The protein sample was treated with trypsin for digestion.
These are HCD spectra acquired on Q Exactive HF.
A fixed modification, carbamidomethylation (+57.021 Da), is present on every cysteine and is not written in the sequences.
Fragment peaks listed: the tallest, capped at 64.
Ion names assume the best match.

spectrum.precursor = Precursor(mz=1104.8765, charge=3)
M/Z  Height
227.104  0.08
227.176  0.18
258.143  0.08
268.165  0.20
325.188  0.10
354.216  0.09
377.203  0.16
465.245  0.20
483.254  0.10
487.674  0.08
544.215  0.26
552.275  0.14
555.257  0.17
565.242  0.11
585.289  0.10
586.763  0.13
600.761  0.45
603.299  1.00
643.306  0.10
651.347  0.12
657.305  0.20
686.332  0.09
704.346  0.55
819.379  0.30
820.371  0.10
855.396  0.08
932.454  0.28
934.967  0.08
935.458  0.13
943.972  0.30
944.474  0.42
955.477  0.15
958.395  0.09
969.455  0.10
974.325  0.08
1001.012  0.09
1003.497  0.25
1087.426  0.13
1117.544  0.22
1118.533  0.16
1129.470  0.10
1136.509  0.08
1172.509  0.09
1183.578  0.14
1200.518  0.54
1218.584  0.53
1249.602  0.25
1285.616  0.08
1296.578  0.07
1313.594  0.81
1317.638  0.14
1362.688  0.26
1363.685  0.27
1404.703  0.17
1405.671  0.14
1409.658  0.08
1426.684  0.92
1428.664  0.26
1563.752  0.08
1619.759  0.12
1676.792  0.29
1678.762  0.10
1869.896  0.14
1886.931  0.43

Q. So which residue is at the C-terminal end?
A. That is lysine (K).

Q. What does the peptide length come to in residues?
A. Residues: 32.

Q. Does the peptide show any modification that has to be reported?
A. Yes, the peptide is modified: oxidation on M6.

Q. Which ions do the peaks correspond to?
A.
227.10,internal PE
227.18,b2
258.14,y2-18
268.17,internal PIG
325.19,internal PIGG
377.20,y3
483.25,internal PIGGGT
565.24,b10^2
585.29,y5-18
600.76,b11^2
603.30,y5
657.31,b12^2
686.33,y6-18
704.35,y6
819.38,y7
855.40,b8
932.45,y8
934.97,y19-18^2
935.46,y19-17^2
943.97,y19^2
944.47,y19^2 iso1
969.46,b9
1003.50,y9
1117.54,y10
1129.47,b10
1136.51,b11-64
1200.52,b11
1218.58,y11
1249.60,b12-64
1296.58,b12-17
1313.59,b12
1317.64,y12
1362.69,b13-64
1363.69,b13-64 iso1
1404.70,y13
1409.66,b13-17
1426.68,b13
1619.76,y16
1676.79,y17
1869.90,y19-17
1886.93,y19

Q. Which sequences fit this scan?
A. IIEGAM[Oxidation]SHNCAIIPIGGGTSVTNALDTPETEK
Posterior probability: 0.99

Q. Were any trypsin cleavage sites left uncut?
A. Missed cleavages: none.

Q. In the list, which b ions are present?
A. b2, b8, b9, b10, b11, b12 and b13.

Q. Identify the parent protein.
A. Alkyldihydroxyacetonephosphate synthase (ads-1, O45218, Caenorhabditis elegans), residues 150 to 181.

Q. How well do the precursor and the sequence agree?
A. Error in ppm: +1.9 (calculated m/z 1104.8744).